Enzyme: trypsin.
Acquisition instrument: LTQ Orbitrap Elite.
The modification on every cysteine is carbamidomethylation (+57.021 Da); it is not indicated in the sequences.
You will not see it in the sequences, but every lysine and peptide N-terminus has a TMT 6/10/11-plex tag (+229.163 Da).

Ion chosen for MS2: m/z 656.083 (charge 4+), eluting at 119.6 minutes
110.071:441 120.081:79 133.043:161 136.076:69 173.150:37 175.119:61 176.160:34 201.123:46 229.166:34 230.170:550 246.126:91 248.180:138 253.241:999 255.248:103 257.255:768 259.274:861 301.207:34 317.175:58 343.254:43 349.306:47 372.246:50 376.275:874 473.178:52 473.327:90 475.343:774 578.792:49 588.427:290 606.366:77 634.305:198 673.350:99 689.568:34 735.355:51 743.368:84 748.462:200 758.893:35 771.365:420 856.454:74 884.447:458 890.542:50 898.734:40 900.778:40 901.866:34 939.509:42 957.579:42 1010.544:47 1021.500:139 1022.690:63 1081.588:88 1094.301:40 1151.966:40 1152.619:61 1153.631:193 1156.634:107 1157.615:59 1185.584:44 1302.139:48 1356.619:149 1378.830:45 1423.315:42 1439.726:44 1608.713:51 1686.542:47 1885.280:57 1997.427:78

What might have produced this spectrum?
EGSMHLHYGDLTDSTCLVK
Match probability: 0.99
Other possibilities: none close

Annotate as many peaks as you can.
110.071 [immonium H]; 133.043 [immonium C(cam)]; 136.076 [immonium Y]; 230.170 [whole tag]; 376.275 [y1]; 473.178 [internal HYGD]; 475.343 [y2]; 588.427 [y3]; 634.305 [b4]; 735.355 [b11²⁺]; 743.368 [a5]; 748.462 [y4]; 771.365 [b5]; 856.454 [a6]; 884.447 [b6]; 1021.500 [b7]; 1152.619 [y8]; 1356.619 [b10]